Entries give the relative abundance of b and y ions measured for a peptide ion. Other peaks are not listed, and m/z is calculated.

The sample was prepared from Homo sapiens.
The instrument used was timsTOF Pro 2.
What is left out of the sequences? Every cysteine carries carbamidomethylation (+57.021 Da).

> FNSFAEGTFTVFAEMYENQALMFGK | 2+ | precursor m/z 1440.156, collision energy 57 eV
(351.203 | 100.0) y3
(794.423 | 11.4) y7
(1001.436 | 96.6) b9
(1037.508 | 10.2) y9
(1201.552 | 10.2) b11
(1531.692 | 23.9) y13

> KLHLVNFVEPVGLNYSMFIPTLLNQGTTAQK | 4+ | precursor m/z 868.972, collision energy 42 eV
(605.325 | 18.5) y6
(636.351 | 64.5) y12^2
(638.874 | 57.0) b11^2
(705.441 | 15.6) b6
(733.384 | 48.1) y7
(847.427 | 100.0) y8
(852.509 | 39.3) b7
(951.577 | 78.5) b8
(960.511 | 59.3) y9
(971.516 | 43.7) b17^2
(1080.620 | 36.3) b9
(1101.593 | 62.9) b19^2
(1174.643 | 26.7) y11
(1261.652 | 6.7) y23^2

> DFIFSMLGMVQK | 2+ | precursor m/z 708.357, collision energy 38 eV
(374.240 | 100.0) y3
(562.302 | 65.2) y5
(893.458 | 71.4) y8
(1040.527 | 82.1) y9
(1042.474 | 51.8) b9
(1153.611 | 65.2) y10

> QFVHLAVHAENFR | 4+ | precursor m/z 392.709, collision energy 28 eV
(322.187 | 70.8) y2
(387.188 | 53.7) y6^2
(512.262 | 31.5) b4
(565.273 | 84.3) y4
(636.310 | 100.0) y5
(773.369 | 34.3) y6
(872.437 | 19.0) y7
(1056.558 | 29.6) y9

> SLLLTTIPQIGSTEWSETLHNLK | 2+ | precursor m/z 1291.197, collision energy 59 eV
(314.207 | 56.7) b3
(427.292 | 78.4) b4
(511.299 | 52.1) y4
(528.339 | 100.0) b5
(629.387 | 42.6) b6
(725.430 | 31.8) y6
(742.471 | 54.1) b7
(839.524 | 59.5) b8
(854.473 | 47.3) y7
(941.505 | 45.9) y8
(967.582 | 40.6) b9
(1080.666 | 60.8) b10
(1127.584 | 29.1) y9
(1357.675 | 44.6) y11
(1444.707 | 46.6) y12
(1454.810 | 52.7) b14
(1501.728 | 77.1) y13
(1614.812 | 23.6) y14

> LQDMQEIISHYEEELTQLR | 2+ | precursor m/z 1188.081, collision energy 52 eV
(357.177 | 82.0) b3
(616.276 | 70.5) b5
(745.319 | 53.3) b6
(759.436 | 100.0) y6
(858.403 | 54.1) b7
(971.487 | 35.3) b8
(1058.519 | 59.8) b9
(1180.584 | 81.2) y9
(1195.578 | 60.6) b10
(1317.643 | 50.8) y10
(1404.675 | 36.1) y11
(1517.759 | 8.2) y12

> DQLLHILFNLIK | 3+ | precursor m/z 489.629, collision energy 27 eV
(244.166 | 7.2) y4^2
(260.197 | 76.8) y2
(487.324 | 70.4) y4
(499.313 | 84.0) y8^2
(555.855 | 44.0) y9^2
(607.320 | 66.4) b5
(612.397 | 100.0) y10^2
(634.392 | 31.2) y5
(747.476 | 50.4) y6
(860.560 | 77.6) y7
(997.619 | 41.6) y8
(1094.599 | 16.8) b9

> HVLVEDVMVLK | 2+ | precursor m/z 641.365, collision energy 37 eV
(237.135 | 30.7) b2
(260.197 | 27.0) y2
(350.219 | 23.9) b3
(359.265 | 26.4) y3
(449.287 | 34.8) b4
(490.306 | 25.5) y4
(578.330 | 61.8) b5
(589.374 | 16.1) y5
(693.357 | 100.0) b6
(704.401 | 17.7) y6
(792.425 | 85.4) b7
(833.444 | 12.7) y7
(923.466 | 49.1) b8
(932.512 | 29.8) y8
(1022.534 | 36.3) b9
(1045.596 | 47.5) y9
(1135.618 | 14.9) b10
(1144.665 | 30.7) y10

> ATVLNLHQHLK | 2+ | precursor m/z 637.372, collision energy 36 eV
(260.197 | 53.1) y2
(385.245 | 99.0) b4
(525.314 | 9.2) y4
(612.372 | 53.1) b6
(662.373 | 71.4) y5
(749.430 | 27.5) b7
(775.457 | 49.0) y6
(877.489 | 62.3) b8
(889.500 | 38.8) y7
(1002.584 | 100.0) y8
(1014.548 | 74.5) b9
(1101.653 | 70.4) y9
(1127.632 | 47.9) b10

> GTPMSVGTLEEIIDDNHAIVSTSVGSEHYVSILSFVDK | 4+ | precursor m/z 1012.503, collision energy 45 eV
(387.170 | 82.6) b4
(474.202 | 100.0) b5
(508.277 | 53.8) y4
(573.270 | 64.4) b6
(731.339 | 35.6) b8
(844.423 | 15.9) b9
(908.509 | 74.2) y8
(973.466 | 90.9) b10
(977.991 | 46.2) y18^2
(1027.526 | 59.9) y19^2
(1119.586 | 50.0) y21^2
(1215.593 | 73.5) b12
(1307.699 | 57.6) y11
(1473.248 | 72.0) y27^2

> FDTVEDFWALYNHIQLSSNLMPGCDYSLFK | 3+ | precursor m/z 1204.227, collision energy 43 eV
(364.150 | 51.8) b3
(543.750 | 34.9) y9^2
(592.261 | 50.0) b5
(609.270 | 63.9) y10^2
(657.361 | 91.6) y5
(707.288 | 7.2) b6
(809.866 | 30.1) y14^2
(854.357 | 34.9) b7
(866.408 | 58.4) y15^2
(930.437 | 52.4) y16^2
(932.418 | 42.8) y7
(940.436 | 46.4) b15^2
(989.440 | 18.1) y8
(996.978 | 57.2) b16^2
(1040.436 | 44.6) b8
(1040.494 | 46.4) b17^2
(1055.508 | 30.1) y18^2
(1084.010 | 41.6) b18^2
(1086.492 | 100.0) y9
(1111.473 | 10.8) b9
(1112.530 | 39.2) y19^2
(1141.032 | 62.1) b19^2
(1194.062 | 54.2) y20^2
(1197.574 | 43.4) b20^2
(1217.533 | 33.7) y10
(1224.557 | 35.5) b10
(1250.604 | 31.3) y21^2
(1263.094 | 54.8) b21^2
(1286.122 | 39.2) y22^2
(1311.620 | 47.6) b22^2
(1330.617 | 23.5) y11
(1379.162 | 42.2) y23^2
(1510.209 | 15.7) y25^2
(1574.731 | 42.2) y26^2
(1618.724 | 22.9) y14
(1659.250 | 55.4) b28^2

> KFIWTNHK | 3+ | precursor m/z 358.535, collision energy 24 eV
(276.171 | 59.7) b2
(284.172 | 66.2) y2
(389.255 | 100.0) b3
(398.215 | 40.3) y3
(399.716 | 71.9) y6^2
(499.262 | 81.3) y4
(575.334 | 39.6) b4
(676.382 | 88.5) b5
(685.342 | 70.5) y5
(798.426 | 70.5) y6

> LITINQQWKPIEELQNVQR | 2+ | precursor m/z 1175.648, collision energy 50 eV
(328.223 | 100.0) b3
(402.246 | 72.8) y3
(516.289 | 92.1) y4
(644.347 | 69.3) y5
(683.409 | 83.3) b6
(757.432 | 84.2) y6
(811.467 | 67.5) b7
(886.474 | 50.9) y7
(997.547 | 7.9) b8
(1015.517 | 42.1) y8
(1125.641 | 41.2) b9
(1128.601 | 59.7) y9
(1225.654 | 44.7) y10

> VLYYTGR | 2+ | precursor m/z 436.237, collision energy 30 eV
(333.188 | 6.4) y3
(376.223 | 12.6) b3
(496.251 | 9.9) y4
(659.315 | 100.0) y5
(772.399 | 28.1) y6